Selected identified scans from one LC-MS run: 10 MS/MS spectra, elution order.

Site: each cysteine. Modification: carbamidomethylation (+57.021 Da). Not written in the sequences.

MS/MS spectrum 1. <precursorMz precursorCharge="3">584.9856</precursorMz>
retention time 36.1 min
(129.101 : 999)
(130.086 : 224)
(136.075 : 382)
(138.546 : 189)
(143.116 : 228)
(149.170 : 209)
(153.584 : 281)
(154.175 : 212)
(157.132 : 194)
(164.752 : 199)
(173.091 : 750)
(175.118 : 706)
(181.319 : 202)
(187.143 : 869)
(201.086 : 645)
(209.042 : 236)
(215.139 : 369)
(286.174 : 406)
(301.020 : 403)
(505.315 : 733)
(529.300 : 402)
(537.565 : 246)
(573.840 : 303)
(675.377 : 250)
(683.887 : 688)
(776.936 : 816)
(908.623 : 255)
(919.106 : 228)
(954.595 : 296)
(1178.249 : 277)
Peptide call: AESVGYHPQVILAGRR
Probability correct: 0.90
Interpreted peaks: 136.075 is immonium Y, 173.091 is a(2), 175.118 is y(1), 201.086 is b(2), 505.315 is y(9)^2, 573.840 is y(10)^2, 675.377 is y(12)-NH3^2, 683.887 is y(12)^2, 776.936 is y(14)^2

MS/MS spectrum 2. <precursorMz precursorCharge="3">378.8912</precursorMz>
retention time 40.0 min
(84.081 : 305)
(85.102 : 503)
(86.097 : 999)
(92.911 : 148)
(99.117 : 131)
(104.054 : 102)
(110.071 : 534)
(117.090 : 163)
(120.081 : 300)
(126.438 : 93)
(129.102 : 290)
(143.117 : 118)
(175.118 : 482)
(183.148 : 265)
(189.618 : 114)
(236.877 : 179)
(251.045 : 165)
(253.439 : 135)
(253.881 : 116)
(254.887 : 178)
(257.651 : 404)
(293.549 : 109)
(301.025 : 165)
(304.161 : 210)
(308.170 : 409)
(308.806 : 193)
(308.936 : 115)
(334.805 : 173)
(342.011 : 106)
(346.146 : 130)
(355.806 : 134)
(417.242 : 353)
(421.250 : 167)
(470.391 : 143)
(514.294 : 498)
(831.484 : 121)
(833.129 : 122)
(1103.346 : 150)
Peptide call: GLHLVTPIER
Probability correct: 0.99
Interpreted peaks: 86.097 is immonium L/I, 110.071 is immonium H, 143.117 is a(2), 175.118 is y(1), 257.651 is y(4)^2, 304.161 is y(2), 308.170 is b(3), 417.242 is y(3), 421.250 is b(4), 514.294 is y(4)

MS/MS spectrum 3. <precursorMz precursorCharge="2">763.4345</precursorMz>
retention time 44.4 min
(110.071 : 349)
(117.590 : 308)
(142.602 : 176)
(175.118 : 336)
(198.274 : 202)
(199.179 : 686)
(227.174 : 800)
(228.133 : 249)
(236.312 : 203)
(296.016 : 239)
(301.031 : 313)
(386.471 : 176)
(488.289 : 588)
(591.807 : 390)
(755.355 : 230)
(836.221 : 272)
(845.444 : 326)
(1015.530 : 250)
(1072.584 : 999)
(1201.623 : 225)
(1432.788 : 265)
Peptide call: LIVQGGIELDGQKR
Probability correct: 0.90
Interpreted peaks: 175.118 is y(1), 199.179 is a(2), 227.174 is b(2), 228.133 is internal VQ, 488.289 is y(4), 591.807 is y(11)-H2O^2, 845.444 is y(7), 1072.584 is y(10)

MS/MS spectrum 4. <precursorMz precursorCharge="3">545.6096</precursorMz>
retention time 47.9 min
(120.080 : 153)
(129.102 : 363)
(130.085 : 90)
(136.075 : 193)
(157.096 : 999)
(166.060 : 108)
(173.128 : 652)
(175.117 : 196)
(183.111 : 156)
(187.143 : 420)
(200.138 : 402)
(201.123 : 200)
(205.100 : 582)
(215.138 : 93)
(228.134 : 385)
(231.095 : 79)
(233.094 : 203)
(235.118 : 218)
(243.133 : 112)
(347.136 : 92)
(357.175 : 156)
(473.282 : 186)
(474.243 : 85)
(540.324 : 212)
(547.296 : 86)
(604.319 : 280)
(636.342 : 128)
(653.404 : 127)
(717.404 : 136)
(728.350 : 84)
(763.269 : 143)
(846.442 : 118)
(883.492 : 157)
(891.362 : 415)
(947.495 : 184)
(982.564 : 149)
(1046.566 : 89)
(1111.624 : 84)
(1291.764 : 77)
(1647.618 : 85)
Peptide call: TMNLEVTELGPM[Oxidation]KR
Probability correct: 0.99
Interpreted peaks: 175.117 is y(1), 205.100 is a(2), 233.094 is b(2), 347.136 is b(3), 357.175 is internal NLE, 474.243 is y(8)^2, 540.324 is y(5)-CH4SO, 547.296 is y(4), 604.319 is y(5), 636.342 is y(11)-NH3^2, 653.404 is y(6)-CH4SO, 717.404 is y(6), 846.442 is y(7), 883.492 is y(8)-CH4SO, 947.495 is y(8), 982.564 is y(9)-CH4SO, 1046.566 is y(9)

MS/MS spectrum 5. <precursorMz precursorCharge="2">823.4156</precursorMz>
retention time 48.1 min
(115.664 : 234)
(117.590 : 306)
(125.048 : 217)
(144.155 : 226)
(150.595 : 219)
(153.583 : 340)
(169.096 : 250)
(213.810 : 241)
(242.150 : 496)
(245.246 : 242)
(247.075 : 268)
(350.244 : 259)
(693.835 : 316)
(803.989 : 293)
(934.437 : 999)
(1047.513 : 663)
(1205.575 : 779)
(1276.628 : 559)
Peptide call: AGLQASAISHFETGTR
Probability correct: 0.90
Interpreted peaks: 242.150 is b(3), 693.835 is y(13)-H2O^2, 934.437 is y(8), 1047.513 is y(9), 1276.628 is y(12)

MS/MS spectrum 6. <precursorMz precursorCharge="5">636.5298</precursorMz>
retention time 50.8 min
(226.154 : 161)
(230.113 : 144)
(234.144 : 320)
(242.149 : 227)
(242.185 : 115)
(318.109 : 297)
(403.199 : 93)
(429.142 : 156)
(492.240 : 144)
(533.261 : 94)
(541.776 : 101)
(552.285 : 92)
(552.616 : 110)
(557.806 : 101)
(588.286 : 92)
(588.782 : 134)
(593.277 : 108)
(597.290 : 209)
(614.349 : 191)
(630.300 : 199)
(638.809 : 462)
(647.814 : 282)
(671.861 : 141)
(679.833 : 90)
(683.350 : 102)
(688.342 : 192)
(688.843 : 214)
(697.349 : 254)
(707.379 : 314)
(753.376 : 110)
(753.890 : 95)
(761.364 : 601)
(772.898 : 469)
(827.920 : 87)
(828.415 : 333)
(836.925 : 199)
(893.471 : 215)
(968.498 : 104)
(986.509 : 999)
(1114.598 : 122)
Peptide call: KFTDKQSETQTVLQMADLKPKPATEESK
Probability correct: 0.99
Interpreted peaks: 226.154 is internal KP, 230.113 is internal TQ, 234.144 is y(2), 242.149 is internal LQ, 242.185 is internal LK, 318.109 is internal MAD, 492.240 is b(4), 533.261 is b(9)^2, 557.806 is y(10)^2, 588.286 is b(10)-H2O^2, 588.782 is b(10)-NH3^2, 593.277 is y(5), 597.290 is b(10)^2, 614.349 is y(11)^2, 638.809 is b(11)-H2O^2, 647.814 is b(11)^2, 671.861 is y(12)^2, 688.342 is b(12)-H2O^2, 688.843 is b(12)-H2O^2 iso1, 697.349 is b(12)^2, 707.379 is y(13)^2, 753.890 is b(13)^2, 761.364 is y(7), 772.898 is y(14)^2, 827.920 is y(15)-H2O^2, 828.415 is y(15)-NH3^2, 836.925 is y(15)^2, 893.471 is y(16)^2, 986.509 is y(9), 1114.598 is y(10)

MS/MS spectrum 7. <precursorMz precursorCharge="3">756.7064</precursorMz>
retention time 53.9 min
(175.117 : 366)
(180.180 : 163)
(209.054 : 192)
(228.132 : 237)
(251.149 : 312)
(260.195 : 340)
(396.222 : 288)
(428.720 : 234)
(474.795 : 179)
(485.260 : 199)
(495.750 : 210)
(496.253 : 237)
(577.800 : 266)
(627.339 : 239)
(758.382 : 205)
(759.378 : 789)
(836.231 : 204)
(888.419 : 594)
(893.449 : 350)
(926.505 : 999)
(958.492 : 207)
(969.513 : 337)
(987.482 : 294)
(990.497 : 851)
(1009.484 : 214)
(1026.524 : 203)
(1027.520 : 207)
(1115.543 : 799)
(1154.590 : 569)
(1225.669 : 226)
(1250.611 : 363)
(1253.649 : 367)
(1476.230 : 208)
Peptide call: ADAIRETMVQYPSGQVM[Oxidation]TVR
Probability correct: 0.90
Interpreted peaks: 175.117 is y(1), 495.750 is y(9)^2, 496.253 is y(9)^2 iso1, 888.419 is b(8), 893.449 is y(8), 926.505 is y(9)-CH4SO, 987.482 is b(9), 990.497 is y(9), 1115.543 is b(10)
Another precursor seems to contribute: RGEPATFPLGQVIK (2+), giving 260.195 is y(2), 759.378 is b(7), 969.513 is b(9), 1026.524 is b(10), 1154.590 is b(11), 1253.649 is b(12)

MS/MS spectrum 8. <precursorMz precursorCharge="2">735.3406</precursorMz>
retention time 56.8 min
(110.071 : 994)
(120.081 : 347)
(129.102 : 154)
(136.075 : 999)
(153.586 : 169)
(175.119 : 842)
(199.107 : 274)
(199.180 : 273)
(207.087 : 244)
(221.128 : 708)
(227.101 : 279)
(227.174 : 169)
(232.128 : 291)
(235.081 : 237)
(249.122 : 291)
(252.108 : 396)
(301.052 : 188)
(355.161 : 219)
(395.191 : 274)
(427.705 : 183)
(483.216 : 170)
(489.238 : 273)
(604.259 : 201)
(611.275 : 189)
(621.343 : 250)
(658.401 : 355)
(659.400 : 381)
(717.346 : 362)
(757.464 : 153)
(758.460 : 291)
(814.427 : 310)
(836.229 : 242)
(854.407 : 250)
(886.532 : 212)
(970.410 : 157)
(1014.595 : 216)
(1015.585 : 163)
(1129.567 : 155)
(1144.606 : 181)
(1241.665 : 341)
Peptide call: TFYGFHLDAQDR
Probability correct: 0.99
Interpreted peaks: 110.071 is immonium H, 120.081 is immonium F, 136.075 is immonium Y, 175.119 is y(1), 221.128 is a(2), 249.122 is b(2), 427.705 is y(7)^2, 489.238 is y(4), 604.259 is y(5), 611.275 is y(10)^2, 717.346 is y(6), 854.407 is y(7)

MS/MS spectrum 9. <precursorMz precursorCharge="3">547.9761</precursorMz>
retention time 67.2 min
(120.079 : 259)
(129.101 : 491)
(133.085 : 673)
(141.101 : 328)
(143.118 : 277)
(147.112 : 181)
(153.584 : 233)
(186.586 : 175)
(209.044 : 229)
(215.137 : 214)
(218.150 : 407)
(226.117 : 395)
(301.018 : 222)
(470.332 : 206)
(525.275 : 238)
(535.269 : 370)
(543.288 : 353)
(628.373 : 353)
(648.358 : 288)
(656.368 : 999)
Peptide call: DRGITLPAGLLTTDAK
Probability correct: 0.90
Interpreted peaks: 129.101 is y(1)-H2O, 147.112 is y(1), 215.137 is internal IT, 218.150 is y(2), 226.117 is internal PAG, 525.275 is b(5)-H2O, 535.269 is y(5), 543.288 is b(5), 628.373 is a(6), 648.358 is y(6), 656.368 is b(6)

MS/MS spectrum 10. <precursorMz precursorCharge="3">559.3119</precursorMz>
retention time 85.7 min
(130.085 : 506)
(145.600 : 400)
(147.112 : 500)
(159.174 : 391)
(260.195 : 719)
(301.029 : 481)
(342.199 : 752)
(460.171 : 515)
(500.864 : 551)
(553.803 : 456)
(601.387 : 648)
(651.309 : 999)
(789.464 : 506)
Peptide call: ALDHDVPDLVLLDLK
Probability correct: 0.90
Interpreted peaks: 130.085 is y(1)-NH3, 147.112 is y(1), 260.195 is y(2), 342.199 is internal LLD, 601.387 is y(5), 651.309 is b(6)

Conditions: This one is from Nitrospira moscoviensis. Recorded for this sample: run type: fraction series; strain: M-1; genome: NZ_CP011801.1; material: cells; medium: NOB mineral salts medium with nitrite; setting: membrane bioreactor, steady state; extract: soluble protein fraction, high pH reversed-phase fractionated; fraction: high pH fraction 5. Digestion was done with trypsin. Measured on Q Exactive.